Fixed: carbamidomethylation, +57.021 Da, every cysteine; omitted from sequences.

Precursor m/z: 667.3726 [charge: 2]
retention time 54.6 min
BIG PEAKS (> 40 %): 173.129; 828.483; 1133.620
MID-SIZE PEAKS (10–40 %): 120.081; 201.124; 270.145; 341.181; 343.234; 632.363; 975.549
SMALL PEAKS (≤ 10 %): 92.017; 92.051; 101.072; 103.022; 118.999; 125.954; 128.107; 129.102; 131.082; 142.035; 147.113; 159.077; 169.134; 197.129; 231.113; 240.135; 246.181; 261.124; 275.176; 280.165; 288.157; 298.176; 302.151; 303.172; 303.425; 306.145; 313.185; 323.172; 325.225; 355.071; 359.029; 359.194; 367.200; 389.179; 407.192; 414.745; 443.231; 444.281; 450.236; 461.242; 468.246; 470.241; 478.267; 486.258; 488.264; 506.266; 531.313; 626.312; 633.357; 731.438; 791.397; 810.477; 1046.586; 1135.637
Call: TVSAFPVTSTPVK
Match confidence: 0.99
PTMs: none | Molecular formula: C61H100N14O19 | Calculated monoisotopic mass: 1332.7289 Da | Mass error: +1.3 ppm | Intensity explained: 85% | Measured neutral mass: 1332.731 Da | Peptide ends: one end was not made by the enzyme
Peak identities: 173.129 (a2); 828.483 (y8); 1133.620 (y11); 201.124 (b2); 343.234 (y3); 975.549 (y9); 120.081 (imm F); 341.181 (b4-18); 270.145 (b3-18); 632.363 (y6); 288.157 (b3); 414.745 (y8^2); 129.102 (y1-18); 169.134 (int PV-28); 444.281 (y4); 1046.586 (y10); 359.194 (b4); 478.267 (a5); 298.176 (int PVT); 531.313 (y5); 147.113 (y1); 731.438 (y7); 197.129 (int PV); 306.145 (int SAF); 159.077 (int SA); 486.258 (int PVTST); 810.477 (y8-18); 280.165 (int PVT-18); 131.082 (int SA-28); 506.266 (b5); 325.225 (y3-18); 246.181 (y2)

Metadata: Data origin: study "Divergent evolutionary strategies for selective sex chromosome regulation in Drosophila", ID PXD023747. The sample was sourced from Drosophila virilis. FLAG pull-down; on-bead trypsin digestion, reduction, alkylation, desalting; Ultimate 3000 nanoLC, 15 cm ReproSil C18-AQ column, 50-min acetonitrile gradient; Q Exactive HF, data-dependent top-10 acquisition, label-free. Experimental condition: treatment: FLAG pull-down of MSL2vir-FLAG; extract: anti-FLAG affinity purification, on-bead tryptic digest. Cleavage enzyme: trypsin. Measured on Q Exactive HF (HCD).